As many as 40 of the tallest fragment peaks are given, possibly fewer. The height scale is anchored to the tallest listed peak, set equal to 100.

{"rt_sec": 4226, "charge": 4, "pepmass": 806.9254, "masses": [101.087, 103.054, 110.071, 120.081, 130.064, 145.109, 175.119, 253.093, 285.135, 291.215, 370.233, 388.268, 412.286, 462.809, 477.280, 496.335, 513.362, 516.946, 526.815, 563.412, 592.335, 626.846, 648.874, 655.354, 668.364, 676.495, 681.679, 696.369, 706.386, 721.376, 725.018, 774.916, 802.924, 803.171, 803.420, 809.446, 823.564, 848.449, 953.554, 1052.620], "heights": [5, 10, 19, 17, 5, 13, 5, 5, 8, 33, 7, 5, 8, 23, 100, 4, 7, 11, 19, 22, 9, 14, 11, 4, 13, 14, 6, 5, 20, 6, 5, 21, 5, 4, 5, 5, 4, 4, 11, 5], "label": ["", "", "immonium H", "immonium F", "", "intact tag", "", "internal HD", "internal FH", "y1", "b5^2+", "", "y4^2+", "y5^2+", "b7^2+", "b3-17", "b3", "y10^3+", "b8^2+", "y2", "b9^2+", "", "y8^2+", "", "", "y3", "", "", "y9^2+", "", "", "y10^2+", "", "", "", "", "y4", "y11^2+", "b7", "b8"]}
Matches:
1. (itraq4)-LVRPEVDVMC(pam)TAFHDNEETFLK(itraq4)K(itraq4), probability 70%
Observed mass: 3223.672 Da

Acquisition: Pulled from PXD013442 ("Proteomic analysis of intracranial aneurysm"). The sample comes from Homo sapiens. The enzyme used for digestion was trypsin. Which instrument and fragmentation? LTQ Orbitrap and HCD.